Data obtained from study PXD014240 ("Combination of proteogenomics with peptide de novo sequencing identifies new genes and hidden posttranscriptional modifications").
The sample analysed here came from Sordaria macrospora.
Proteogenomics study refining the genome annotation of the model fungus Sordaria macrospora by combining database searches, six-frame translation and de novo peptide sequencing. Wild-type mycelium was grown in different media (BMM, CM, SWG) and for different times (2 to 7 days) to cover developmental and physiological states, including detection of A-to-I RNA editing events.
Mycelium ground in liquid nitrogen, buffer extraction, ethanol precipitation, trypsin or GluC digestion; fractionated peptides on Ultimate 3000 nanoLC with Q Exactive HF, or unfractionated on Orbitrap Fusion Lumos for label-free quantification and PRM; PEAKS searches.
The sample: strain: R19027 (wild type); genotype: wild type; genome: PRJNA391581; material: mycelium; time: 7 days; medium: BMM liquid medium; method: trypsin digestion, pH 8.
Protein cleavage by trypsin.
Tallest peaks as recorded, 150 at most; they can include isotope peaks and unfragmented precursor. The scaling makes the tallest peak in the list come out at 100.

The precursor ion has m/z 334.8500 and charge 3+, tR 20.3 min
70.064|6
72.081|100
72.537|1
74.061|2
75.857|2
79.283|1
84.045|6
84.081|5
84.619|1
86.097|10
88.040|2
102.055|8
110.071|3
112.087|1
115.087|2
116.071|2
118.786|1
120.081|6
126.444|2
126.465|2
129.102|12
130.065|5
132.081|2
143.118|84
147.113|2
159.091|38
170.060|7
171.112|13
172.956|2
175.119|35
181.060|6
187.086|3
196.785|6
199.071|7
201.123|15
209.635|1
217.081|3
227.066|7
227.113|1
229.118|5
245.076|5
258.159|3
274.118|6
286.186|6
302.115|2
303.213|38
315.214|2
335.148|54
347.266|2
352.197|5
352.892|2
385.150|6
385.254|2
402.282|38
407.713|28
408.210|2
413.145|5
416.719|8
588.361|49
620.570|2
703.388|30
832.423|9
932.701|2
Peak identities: 72.08 V immonium | 143.12 a2 | 588.36 y4 | 303.21 y2 | 159.09 W immonium | 402.28 y3 | 175.12 y1 | 703.39 y5 | 407.71 y6-H2O++ | 201.12 int VE-CO | 171.11 b2 | 832.42 y6 | 102.06 E immonium | 416.72 y6++ | 227.07 int ED-H2O | 84.05 E-H2O immonium | 274.12 int DW-CO | 286.19 y2-NH3 | 229.12 int VE | 84.08 K-NH3 immonium | 352.20 y5++ | 245.08 int ED | 217.08 int ED-CO | 302.12 int DW | 88.04 D immonium | 385.25 y3-NH3 | 408.21 y6-NH3++ | 112.09 R-NH3 immonium
Interpretation: AVEDWVKR 99%
Mods: none | Monoisotopic mass: 1001.5294 Da | Precursor error: -1.3 ppm | Cleavages seen: 6 of 7 | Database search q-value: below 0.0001 | From protein: Glucose-methanol-choline oxidoreductase N-terminal domain-containing protein (SMACR_06860, A0A8S8Z9Q7) | Position in protein: 558-565 | Taxon: Sordaria macrospora | Stretches of unproven order: A1-V2